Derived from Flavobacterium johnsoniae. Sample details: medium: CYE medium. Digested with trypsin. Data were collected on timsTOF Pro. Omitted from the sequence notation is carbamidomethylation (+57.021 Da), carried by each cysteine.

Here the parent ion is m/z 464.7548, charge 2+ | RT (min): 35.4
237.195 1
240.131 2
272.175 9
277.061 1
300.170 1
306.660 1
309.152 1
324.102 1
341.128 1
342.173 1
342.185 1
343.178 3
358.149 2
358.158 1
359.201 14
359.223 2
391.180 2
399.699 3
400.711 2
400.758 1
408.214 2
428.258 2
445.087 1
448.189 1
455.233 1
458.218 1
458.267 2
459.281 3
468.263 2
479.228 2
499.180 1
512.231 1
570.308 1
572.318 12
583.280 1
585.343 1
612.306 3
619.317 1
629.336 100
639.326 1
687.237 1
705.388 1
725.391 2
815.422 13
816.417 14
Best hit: LWGNVPSR
Est. probability: 98%
Monoisotopic mass: 927.4926 Da
Precursor error: +2.6 ppm
Residues whose order the peaks leave open: P6-R8
Peak annotations: 272.175 is a2, 300.170 is b2, 306.660 is y6-NH3++, 342.173 is y3-NH3, 358.149 is int. WGN, 359.201 is y3, 399.699 is y7-NH3++, 408.214 is y7++, 458.267 is y4, 570.308 is b5, 572.318 is y5, 612.306 is y6-NH3, 629.336 is y6, 815.422 is y7